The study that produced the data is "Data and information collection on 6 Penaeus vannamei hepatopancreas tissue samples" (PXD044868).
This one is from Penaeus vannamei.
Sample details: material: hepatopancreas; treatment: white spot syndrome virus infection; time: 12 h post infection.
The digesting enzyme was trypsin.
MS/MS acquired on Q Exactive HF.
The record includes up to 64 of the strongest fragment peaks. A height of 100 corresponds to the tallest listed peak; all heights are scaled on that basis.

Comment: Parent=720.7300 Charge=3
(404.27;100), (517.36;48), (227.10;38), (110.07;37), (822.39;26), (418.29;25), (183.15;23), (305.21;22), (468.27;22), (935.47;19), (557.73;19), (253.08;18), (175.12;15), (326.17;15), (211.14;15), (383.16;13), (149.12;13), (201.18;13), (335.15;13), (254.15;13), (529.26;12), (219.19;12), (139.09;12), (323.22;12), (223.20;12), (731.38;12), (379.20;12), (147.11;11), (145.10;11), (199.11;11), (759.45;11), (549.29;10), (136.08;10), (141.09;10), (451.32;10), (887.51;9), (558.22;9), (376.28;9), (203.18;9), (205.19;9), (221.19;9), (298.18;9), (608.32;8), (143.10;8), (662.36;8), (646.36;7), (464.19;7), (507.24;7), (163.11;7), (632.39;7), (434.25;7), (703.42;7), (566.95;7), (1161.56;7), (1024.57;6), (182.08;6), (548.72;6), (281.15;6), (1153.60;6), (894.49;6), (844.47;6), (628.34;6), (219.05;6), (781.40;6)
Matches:
1. [+304.2054]-YPDTILEHQIQVRPF	0.90
Monoisotopic mass: 2159.1682 Da | Matched intensity: 14% | Bond coverage: 8 of 14 | Precursor neutral mass: 2159.168 Da | Specificity: one end was not made by the enzyme | Order not shown by the fragments: P2-T4, Q11-F15
Peak identities: 110.07 Imm-H, 136.08 Imm-Y, 468.27 b1, 628.34 b8-H2O++, 646.36 y5, 759.45 y6, 781.40 b4, 887.51 y7, 894.49 b5, 1024.57 y8, 1153.60 y9